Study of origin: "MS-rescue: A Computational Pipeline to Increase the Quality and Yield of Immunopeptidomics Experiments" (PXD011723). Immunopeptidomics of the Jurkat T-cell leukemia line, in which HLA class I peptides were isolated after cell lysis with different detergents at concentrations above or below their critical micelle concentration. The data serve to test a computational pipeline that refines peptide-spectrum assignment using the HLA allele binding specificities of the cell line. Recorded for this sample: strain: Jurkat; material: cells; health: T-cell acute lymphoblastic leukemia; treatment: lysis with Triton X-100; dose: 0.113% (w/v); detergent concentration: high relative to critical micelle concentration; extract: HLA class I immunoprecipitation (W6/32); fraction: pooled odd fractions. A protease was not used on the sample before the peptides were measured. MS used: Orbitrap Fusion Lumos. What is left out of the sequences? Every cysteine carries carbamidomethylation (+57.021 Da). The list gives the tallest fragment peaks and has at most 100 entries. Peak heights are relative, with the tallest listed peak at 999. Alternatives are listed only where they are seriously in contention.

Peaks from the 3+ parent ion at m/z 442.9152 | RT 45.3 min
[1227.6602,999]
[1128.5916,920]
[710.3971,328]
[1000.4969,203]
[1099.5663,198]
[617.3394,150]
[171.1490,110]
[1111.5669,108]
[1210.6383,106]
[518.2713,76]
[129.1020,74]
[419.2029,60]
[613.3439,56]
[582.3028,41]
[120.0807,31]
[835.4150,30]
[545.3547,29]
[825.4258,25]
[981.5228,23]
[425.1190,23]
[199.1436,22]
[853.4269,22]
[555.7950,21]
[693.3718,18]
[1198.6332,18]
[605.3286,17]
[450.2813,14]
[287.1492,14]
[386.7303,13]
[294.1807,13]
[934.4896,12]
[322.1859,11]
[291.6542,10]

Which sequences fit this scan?
VVFRDPYRFK (99%)

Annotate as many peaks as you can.
mz,ion
294.18,y2
450.28,y3
613.34,y4
710.40,y5
825.43,y6
981.52,y7
1128.59,y8
1227.66,y9
199.14,b2
617.34,b5
129.10,y1-18
693.37,y5-17
1111.57,y8-17
555.80,y8-18(2+)
1210.64,y9-17
605.33,y9-18(2+)
582.30,b9-17(2+)
171.15,a2
419.20,int(FRD)
518.27,int(VFRD)
120.08,immonium F

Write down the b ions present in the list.
b2 and b5.

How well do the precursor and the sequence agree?
Referenced to the computed m/z of 442.9154, the error is -0.5 ppm.